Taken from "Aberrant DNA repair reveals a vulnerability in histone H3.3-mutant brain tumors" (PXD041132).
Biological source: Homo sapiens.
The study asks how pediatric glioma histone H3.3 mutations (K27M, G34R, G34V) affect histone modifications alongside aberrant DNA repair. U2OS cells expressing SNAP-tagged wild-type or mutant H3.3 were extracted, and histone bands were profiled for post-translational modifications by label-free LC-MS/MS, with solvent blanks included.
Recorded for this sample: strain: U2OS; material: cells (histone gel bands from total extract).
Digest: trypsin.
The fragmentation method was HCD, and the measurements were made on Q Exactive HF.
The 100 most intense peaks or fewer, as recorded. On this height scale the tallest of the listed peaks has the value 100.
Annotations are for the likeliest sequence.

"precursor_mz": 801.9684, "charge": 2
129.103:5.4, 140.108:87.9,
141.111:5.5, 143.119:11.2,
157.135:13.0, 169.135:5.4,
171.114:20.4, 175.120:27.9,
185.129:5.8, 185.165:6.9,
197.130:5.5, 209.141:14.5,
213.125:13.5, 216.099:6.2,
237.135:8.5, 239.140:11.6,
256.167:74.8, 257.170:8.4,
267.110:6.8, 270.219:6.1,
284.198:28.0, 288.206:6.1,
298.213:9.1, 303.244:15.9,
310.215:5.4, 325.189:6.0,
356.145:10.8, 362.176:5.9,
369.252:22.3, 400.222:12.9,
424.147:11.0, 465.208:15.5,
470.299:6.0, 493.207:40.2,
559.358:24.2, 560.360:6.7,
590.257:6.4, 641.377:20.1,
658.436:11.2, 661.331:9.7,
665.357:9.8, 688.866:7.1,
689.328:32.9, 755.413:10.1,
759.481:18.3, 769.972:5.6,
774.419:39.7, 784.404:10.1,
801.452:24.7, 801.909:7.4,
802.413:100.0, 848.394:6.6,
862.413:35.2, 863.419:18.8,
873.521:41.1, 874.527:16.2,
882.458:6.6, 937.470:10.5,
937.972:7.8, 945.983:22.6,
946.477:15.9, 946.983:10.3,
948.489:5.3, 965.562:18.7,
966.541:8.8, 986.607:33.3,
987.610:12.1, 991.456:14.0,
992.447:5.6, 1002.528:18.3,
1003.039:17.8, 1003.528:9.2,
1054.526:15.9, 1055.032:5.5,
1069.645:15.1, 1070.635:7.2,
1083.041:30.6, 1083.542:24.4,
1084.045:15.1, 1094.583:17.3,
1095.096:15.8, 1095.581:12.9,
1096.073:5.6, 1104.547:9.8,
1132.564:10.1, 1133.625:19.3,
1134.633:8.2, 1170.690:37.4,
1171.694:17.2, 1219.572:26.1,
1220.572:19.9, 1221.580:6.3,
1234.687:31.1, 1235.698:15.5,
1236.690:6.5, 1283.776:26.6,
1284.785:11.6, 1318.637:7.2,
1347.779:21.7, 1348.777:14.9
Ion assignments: 256.167 b2; 873.521 y7; 1170.690 y10-CH4SO; 986.607 y8; 1234.687 y10; 175.120 y1; 1283.776 y11-CH4SO; 559.358 y4; 369.252 b3; 1347.779 y11; 1133.625 y9; 759.481 y6; 1171.694 y10-CH4SO isotope; 874.527 y7 isotope; 1235.698 y10 isotope; 1069.645 y9-CH4SO; 1348.777 y11 isotope; 987.610 y8 isotope; 239.140 b2-NH3; 1284.785 y11-CH4SO isotope; 658.436 y5; 257.170 b2 isotope; 1134.633 y9 isotope; 560.360 y4 isotope; 288.206 y2; 470.299 b4; 362.176 int. LTM(+15.99); 769.972 prec-CH4SO++
Ranked matches:
* AK(+56.03)LTM(+15.99)LNTVSK(+56.03)IR 0.90
Elemental formula: C70H127N19O21S
Calculated monoisotopic mass: 1601.9175 Da
Matched intensity: 33%
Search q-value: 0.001
From protein: Endophilin-A2 (SH3GL1, Q99961)
Position in protein: 66-78
Organism: Homo sapiens
Measured neutral mass: 1601.922 Da